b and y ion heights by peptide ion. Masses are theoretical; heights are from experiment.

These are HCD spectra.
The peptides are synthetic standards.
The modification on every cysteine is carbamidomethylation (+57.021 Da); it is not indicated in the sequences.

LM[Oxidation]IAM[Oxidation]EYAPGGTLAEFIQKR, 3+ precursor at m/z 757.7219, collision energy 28
175.119: 10 y1
261.127: 91 b2
303.214: 3 y2
346.216: 7 y5²⁺
374.211: 37 b3
410.737: 3 y6²⁺
431.272: 8 y3
445.248: 17 b4
446.256: 10 y7²⁺
502.798: 6 y8²⁺
544.357: 6 y4
553.322: 2 y9²⁺
581.833: 3 y10²⁺
592.283: 7 b5
610.343: 4 y11²⁺
658.870: 100 y12²⁺
691.425: 14 y5
694.388: 37 y13²⁺
721.326: 7 b6
775.920: 28 y14²⁺
820.468: 13 y6
840.441: 48 y15²⁺
884.389: 4 b7
891.505: 24 y7
913.959: 40 y16²⁺
949.477: 57 y17²⁺
955.426: 12 b8
1004.589: 6 y8
1006.019: 59 y18²⁺
1105.636: 3 y9
1162.658: 3 y10
1219.679: 5 y11
1316.732: 41 y12
1387.769: 5 y13

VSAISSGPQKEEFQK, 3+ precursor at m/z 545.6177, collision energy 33
147.113: 19 y1
187.108: 32 b2
258.145: 14 b3
275.171: 7 y2
422.240: 11 y3
517.269: 12 y8²⁺
545.780: 28 y9²⁺
551.282: 6 y4
589.296: 28 y10²⁺
632.812: 93 y11²⁺
680.325: 13 y5
680.841: 5 b13²⁺
689.354: 47 y12²⁺
724.873: 78 y13²⁺
768.389: 100 y14²⁺
808.420: 8 y6
936.479: 2 y7
1033.531: 12 y8
1090.553: 12 y9
1177.585: 9 y10
1264.617: 17 y11

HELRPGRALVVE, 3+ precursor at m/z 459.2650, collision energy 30
148.060: 12 y1
247.129: 3 y2
267.109: 3 b2
268.651: 3 b4²⁺
459.257: 100 b8²⁺
515.799: 4 b9²⁺
555.343: 11 y10²⁺
565.333: 15 b10²⁺
614.867: 8 b11²⁺
619.864: 20 y11²⁺
840.494: 2 y8

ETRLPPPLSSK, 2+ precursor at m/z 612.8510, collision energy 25
147.113: 16 y1
234.145: 19 y2
299.171: 3 b5²⁺
321.177: 22 y3
347.698: 10 b6²⁺
363.213: 1 y7²⁺
387.199: 6 b3
396.224: 12 b7²⁺
434.261: 1 y4
452.766: 6 b8²⁺
496.282: 5 b9²⁺
497.806: 3 y9²⁺
500.283: 13 b4
531.314: 5 y5
548.330: 100 y10²⁺
597.336: 6 b5
628.366: 7 y6
694.388: 12 b6
725.419: 19 y7
838.503: 4 y8
904.525: 20 b8
991.557: 17 b9
1078.589: 12 b10

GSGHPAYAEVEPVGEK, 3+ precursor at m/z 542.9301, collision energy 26
145.061: 1 b2
147.113: 3 y1
167.092: 1 y3²⁺
216.626: 1 y4²⁺
254.119: 1 b6²⁺
265.153: 21 y5²⁺
276.155: 1 y2
329.674: 1 y6²⁺
333.177: 18 y3
335.651: 3 b7²⁺
339.141: 5 b4
371.169: 10 b8²⁺
379.208: 7 y7²⁺
432.245: 4 y4
435.691: 22 b9²⁺
436.194: 8 b5
443.729: 1 y8²⁺
479.248: 2 y9²⁺
485.225: 11 b10²⁺
507.231: 6 b6
529.298: 100 y5
549.746: 6 b11²⁺
560.780: 1 y10²⁺
598.273: 1 b12²⁺
644.825: 1 y12²⁺
647.807: 1 b13²⁺
658.341: 44 y6
670.294: 22 b7
676.318: 1 b14²⁺
741.331: 27 b8
741.865: 2 y14²⁺
757.409: 35 y7
870.374: 55 b9
886.452: 12 y8
957.489: 3 y9
969.442: 13 b10
1098.485: 5 b11
1120.552: 1 y10
1288.642: 1 y12